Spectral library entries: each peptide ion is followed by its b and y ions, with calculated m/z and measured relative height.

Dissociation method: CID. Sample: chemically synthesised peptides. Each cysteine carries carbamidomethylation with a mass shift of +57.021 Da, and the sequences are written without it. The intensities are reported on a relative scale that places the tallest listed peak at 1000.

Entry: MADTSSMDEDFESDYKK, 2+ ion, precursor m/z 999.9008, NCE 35
419.159|192 (b4)
438.271|308 (y3)
506.192|192 (b5)
553.298|192 (y4)
580.759|154 (y9²⁺)
593.224|231 (b6)
640.330|461 (y5)
703.793|192 (y11²⁺)
724.264|346 (b7)
747.309|77 (y12²⁺)
769.373|308 (y6)
790.825|192 (y13²⁺)
839.291|192 (b8)
841.349|731 (y14²⁺)
898.862|692 (y15²⁺)
916.441|769 (y7)
926.848|346 (b16²⁺)
934.381|346 (y16²⁺)
968.334|1000 (b9)
1031.468|269 (y8)
1083.360|269 (b10)
1160.511|461 (y9)
1230.429|38 (b11)
1275.538|692 (y10)
1406.578|231 (y11)
1446.504|38 (b13)
1493.610|308 (y12)
1561.531|77 (b14)
1580.642|308 (y13)
1681.690|154 (y14)
1867.754|77 (y16)

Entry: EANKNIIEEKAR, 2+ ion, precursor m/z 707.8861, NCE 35
374.251|235 (y3)
503.294|294 (y4)
550.825|235 (y9²⁺)
557.268|118 (b5)
607.846|294 (y10²⁺)
632.336|412 (y5)
643.365|294 (y11²⁺)
670.352|118 (b6)
745.420|647 (y6)
858.504|529 (y7)
912.479|59 (b8)
972.547|1000 (y8)
1100.642|118 (y9)
1240.653|118 (b11)

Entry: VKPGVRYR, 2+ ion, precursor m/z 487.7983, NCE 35
175.119|40 (y1)
228.171|30 (b2)
338.182|30 (y2)
374.217|1000 (y6²⁺)
438.264|110 (y7²⁺)
481.313|80 (b5)
593.352|10 (y4)
650.373|30 (y5)
747.426|300 (y6)
800.478|40 (b7)

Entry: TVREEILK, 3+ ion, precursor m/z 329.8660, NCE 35
147.113|40 (y1)
201.123|90 (b2)
243.637|70 (b4²⁺)
260.197|60 (y2)
308.158|30 (b5²⁺)
364.701|20 (b6²⁺)
373.281|110 (y3)
394.237|1000 (y6²⁺)
421.243|10 (b7²⁺)
443.771|300 (y7²⁺)
615.310|20 (b5)

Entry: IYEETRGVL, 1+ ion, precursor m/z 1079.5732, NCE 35
406.197|30 (b3)
444.293|40 (y4)
535.240|40 (b4)
545.341|720 (y5)
636.288|40 (b5)
674.383|400 (y6)
792.389|580 (b6)
803.426|40 (y7)
849.410|90 (b7)
948.479|290 (b8)
966.489|1000 (y8)

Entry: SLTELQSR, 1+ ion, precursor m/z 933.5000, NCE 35
390.210|40 (y3)
431.214|40 (b4)
503.294|1000 (y4)
544.298|140 (b5)
632.336|80 (y5)
672.356|30 (b6)
759.388|90 (b7)

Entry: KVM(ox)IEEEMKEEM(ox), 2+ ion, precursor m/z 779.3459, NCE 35
295.096|20 (y2)
373.691|10 (b6²⁺)
375.206|30 (b3)
406.662|20 (y6²⁺)
424.138|50 (y3)
471.183|20 (y7²⁺)
488.290|90 (b4)
535.704|30 (y8²⁺)
552.233|170 (y4)
567.780|20 (b9²⁺)
592.247|30 (y9²⁺)
617.333|110 (b5)
632.302|180 (b10²⁺)
683.274|340 (y5)
696.823|530 (b11²⁺)
715.298|620 (y11²⁺)
746.375|1000 (b6)
812.316|160 (y6)
875.418|170 (b7)
941.359|160 (y7)
1006.458|290 (b8)
1070.402|230 (y8)
1134.553|230 (b9)
1183.486|140 (y9)
1263.596|140 (b10)
1330.521|120 (y10)
1392.639|90 (b11)
1429.589|80 (y11)

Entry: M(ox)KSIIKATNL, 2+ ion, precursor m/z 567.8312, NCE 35
246.145|179 (y2)
276.138|405 (b2)
330.208|36 (y6²⁺)
347.193|48 (y3)
359.220|24 (b6²⁺)
363.170|179 (b3)
386.750|36 (y7²⁺)
418.230|60 (y4)
430.266|24 (y8²⁺)
445.262|107 (b8²⁺)
476.254|226 (b4)
494.314|119 (y9²⁺)
502.284|310 (b9²⁺)
546.325|536 (y5)
589.338|357 (b5)
659.409|369 (y6)
717.433|167 (b6)
772.493|417 (y7)
788.470|131 (b7)
859.525|1000 (y8)
889.518|250 (b8)
987.620|12 (y9)